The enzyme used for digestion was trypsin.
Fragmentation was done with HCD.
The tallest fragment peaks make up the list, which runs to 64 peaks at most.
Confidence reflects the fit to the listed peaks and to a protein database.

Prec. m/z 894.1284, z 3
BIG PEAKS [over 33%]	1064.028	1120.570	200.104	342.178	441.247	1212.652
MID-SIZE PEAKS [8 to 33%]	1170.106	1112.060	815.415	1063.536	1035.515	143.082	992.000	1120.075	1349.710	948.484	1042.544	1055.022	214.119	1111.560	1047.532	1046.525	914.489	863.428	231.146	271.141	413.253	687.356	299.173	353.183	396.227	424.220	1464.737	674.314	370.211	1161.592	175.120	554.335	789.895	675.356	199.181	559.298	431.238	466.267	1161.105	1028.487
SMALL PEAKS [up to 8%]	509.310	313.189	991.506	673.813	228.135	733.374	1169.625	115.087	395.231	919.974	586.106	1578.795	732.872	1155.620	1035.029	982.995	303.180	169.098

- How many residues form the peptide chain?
  Length: 25 residues.

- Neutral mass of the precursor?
  It is 2679.363 Da, since (m/z − 1.00728) × 3 gives that value.

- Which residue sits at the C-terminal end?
  That is arginine (R).

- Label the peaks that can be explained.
  m/z 175.120: y1 +R
m/z 303.180: y2 +Q
m/z 431.238: y3 +Q
m/z 559.298: y4 +Q
m/z 687.356: y5 +Q
m/z 815.415: y6 +Q
m/z 914.489: y7 +V
m/z 1042.544: y8 +Q
m/z 1155.620: y9 +L
m/z 1212.652: y10 +G
m/z 1349.710: y11 +H
m/z 675.356: y11++
m/z 1464.737: y12 +N[Deamidated]
m/z 732.872: y12++
m/z 1578.795: y13 +N
m/z 789.895: y13++
m/z 863.428: y14++ +F
m/z 919.974: y15++ +L
m/z 948.484: y16++ +G
m/z 992.000: y17++ +S
m/z 1035.515: y18++ +S
m/z 1064.028: y19++ +G
m/z 1120.570: y20++ +L
m/z 1170.106: y21++ +V
m/z 143.082: b2 +AA
m/z 214.119: b3 +A
m/z 342.178: b4 +Q
m/z 441.247: b5 +V
m/z 554.335: b6 +L
m/z 982.995: y17-H2O++
m/z 1055.022: y19-H2O++
m/z 1111.560: y20-H2O++
m/z 1112.060: y20-NH3++
m/z 1161.105: y21-H2O++
m/z 1161.592: y21-NH3++
m/z 424.220: b5-NH3
m/z 115.087: a2
m/z 413.253: a5
m/z 200.104: AQ internal
m/z 228.135: QV internal
m/z 271.141: AAQ internal
m/z 299.173: AQV internal
m/z 370.211: AAQV internal
m/z 733.374: y12++ isotope

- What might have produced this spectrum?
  {"AAAQVLGSSGLFNN[Deamidated]HGLQVQQQQQR": "very high, 98%"}

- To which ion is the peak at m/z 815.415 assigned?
  m/z 815.415 is identified as y6, representing the last 6 residues (QQQQQR), charge 1+.